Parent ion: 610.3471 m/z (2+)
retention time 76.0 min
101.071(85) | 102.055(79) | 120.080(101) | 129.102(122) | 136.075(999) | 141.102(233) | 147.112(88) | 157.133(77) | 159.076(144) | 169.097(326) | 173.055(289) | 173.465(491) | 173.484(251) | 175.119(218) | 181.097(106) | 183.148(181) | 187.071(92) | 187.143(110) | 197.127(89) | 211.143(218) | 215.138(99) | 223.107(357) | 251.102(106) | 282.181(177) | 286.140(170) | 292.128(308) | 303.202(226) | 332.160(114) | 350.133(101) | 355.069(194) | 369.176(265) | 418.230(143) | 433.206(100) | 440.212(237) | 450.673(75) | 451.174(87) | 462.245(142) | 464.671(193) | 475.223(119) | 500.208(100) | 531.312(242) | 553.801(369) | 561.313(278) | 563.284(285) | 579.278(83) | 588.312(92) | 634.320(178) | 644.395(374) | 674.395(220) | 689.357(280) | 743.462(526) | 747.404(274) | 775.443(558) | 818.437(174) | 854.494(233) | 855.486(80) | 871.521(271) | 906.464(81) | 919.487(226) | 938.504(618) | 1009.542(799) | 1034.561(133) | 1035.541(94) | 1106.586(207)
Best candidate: LPAYTLVWTR
Confidence: 0.99
PTMs: none
Mass error: +2.9 ppm
Bond coverage: 8 of 9
Explained peaks: 136.075: Imm-Y, 1009.542: y8, 938.504: y7, 775.443: y6, 553.801: y9²⁺, 561.313: y4, 674.395: y5, 175.119: y1, 211.143: b2, 1106.586: y9, 183.148: a2, 282.181: b3, 462.245: y3, 332.160: int(PAY), 433.206: int(PAYT)

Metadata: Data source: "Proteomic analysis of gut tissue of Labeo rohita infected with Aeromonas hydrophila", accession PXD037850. Sample species: Labeo rohita. Sample details: material: intestine tissue; treatment: vehicle (PBS injection); time: 48 hours post infection. The digesting enzyme was trypsin. Recorded with HCD fragmentation (instrument: Orbitrap Fusion).